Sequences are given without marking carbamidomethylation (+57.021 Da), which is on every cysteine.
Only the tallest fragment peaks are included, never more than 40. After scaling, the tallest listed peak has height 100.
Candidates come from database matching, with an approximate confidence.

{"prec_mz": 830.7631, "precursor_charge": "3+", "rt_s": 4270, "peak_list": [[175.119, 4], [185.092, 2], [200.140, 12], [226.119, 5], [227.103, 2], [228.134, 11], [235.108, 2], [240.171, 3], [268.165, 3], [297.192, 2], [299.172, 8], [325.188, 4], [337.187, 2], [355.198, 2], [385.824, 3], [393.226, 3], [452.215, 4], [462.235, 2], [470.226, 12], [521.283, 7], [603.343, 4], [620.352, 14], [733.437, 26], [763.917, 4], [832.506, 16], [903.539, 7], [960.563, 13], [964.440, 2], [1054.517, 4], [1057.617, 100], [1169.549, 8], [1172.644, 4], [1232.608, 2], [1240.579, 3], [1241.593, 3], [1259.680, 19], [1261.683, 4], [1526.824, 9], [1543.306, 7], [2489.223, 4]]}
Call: NIAYASDAGTPGISDPGAVLVQFAR, 0.99
Mods: none; Formula: C110H172N30O36; Error: +5.0 ppm; Explained intensity: 84%; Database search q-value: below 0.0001; Neutral mass: 2489.267 Da; Residues the ladder does not order: N1-I2, A5-T10, P11-I13, F23-A24
Annotated peaks: 175.119 y1 | 393.226 y3 | 521.283 y4 | 620.352 y5 | 733.437 y6 | 832.506 y7 | 903.539 y8 | 960.563 y9 | 1057.617 y10 | 1172.644 y11 | 1259.680 y12 | 1526.824 y15 | 763.917 y15++ | 228.134 b2 | 299.172 b3 | 462.235 b4 | 964.440 b10 | 200.140 a2 | 226.119 internal PGA | 235.108 internal AY | 268.165 internal PGI | 325.188 internal PGAV | 355.198 internal PGIS | 470.226 internal PGISD

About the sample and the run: Sample details: organism: Treponema phagedenis; material: cell pellet. Protease: trypsin. Analysis was carried out on Q Exactive.